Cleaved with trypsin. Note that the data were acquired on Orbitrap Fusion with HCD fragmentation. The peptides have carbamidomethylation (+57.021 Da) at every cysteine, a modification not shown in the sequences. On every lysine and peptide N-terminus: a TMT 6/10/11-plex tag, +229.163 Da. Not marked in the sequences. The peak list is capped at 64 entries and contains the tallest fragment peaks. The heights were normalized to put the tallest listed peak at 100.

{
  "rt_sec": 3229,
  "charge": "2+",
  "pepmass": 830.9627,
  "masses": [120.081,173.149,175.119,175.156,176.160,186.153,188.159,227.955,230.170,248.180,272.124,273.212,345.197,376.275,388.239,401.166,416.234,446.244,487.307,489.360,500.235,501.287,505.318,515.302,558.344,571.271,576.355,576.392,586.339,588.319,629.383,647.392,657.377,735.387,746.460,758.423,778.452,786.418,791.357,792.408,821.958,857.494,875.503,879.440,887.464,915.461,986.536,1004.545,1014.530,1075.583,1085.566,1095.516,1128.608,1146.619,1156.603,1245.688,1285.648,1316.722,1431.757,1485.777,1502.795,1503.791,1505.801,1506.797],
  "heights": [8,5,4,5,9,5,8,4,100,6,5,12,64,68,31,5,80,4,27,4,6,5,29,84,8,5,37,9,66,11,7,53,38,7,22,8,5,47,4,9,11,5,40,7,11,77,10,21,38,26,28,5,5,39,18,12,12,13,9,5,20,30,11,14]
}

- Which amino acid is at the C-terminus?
  Residue: lysine (K).

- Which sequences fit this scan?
  DAVAAEEVAAEK
Posterior probability: 99%

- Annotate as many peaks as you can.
  y1 (376.275); y2 (505.318); y3 (576.355); y4 (647.392); y5 (746.460); y6 (875.503); y7 (1004.545); y8 (1075.583); y9 (1146.619); y10 (1245.688); y11 (1316.722); b1 (345.197); b2 (416.234); b3 (515.302); b4 (586.339); b5 (657.377); b6 (786.418); b7 (915.461); b8 (1014.530); b9 (1085.566); b10 (1156.603); b11 (1285.648); y3-H2O (558.344); y4-H2O (629.383); y6-H2O (857.494); y7-H2O (986.536); y9-H2O (1128.608); a2 (388.239); a3 (487.307); a6 (758.423); a7 (887.464); p-H2O++ (821.958); int. AAE (272.124); int. AAEE (401.166); tag ion (230.170)

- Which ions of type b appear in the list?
  b1, b2, b3, b4, b5, b6, b7, b8, b9, b10 and b11.